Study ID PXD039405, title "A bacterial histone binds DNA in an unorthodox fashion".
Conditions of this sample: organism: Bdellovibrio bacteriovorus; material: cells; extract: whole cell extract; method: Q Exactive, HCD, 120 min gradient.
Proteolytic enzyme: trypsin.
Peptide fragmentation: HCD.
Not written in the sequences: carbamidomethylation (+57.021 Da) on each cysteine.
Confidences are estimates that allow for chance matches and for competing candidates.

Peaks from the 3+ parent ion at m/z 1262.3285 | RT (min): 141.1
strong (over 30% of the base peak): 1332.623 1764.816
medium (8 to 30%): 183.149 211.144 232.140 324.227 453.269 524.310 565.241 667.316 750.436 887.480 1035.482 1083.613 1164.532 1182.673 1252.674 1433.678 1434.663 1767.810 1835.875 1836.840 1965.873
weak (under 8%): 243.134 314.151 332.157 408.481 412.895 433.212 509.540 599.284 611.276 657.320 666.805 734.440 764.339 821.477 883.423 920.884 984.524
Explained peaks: y13 = 1332.623 | y17 = 1764.816 | y2 = 232.140 | int(PL) = 211.144 | b12-H2O = 1182.673 | int(LPL) = 324.227 | int(PLLE) = 453.269 | y14 = 1433.678 | y18 = 1835.875 | y10 = 1035.482 | y5 = 565.241 | b11-H2O = 1083.613 | y11 = 1164.532 | int(PLLEA) = 524.310 | b9 = 887.480 | int(PL-CO) = 183.149 | y7 = 764.339 | y13²⁺ = 666.805 | int(LE) = 243.134
Hits:
  VLGTTSSQILTVSPLPLLEAPSFTPAEGTLQASMDGR (good, 90%)
Molecular formula: C166H274N42O56S | Monoisotopic mass: 3783.9605 Da | Cleavages seen: 10 of 36 | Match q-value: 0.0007 | Source protein: FecR protein domain-containing protein (B9G79_13075, A0A1Z3NAD9) | Species: Bdellovibrio bacteriovorus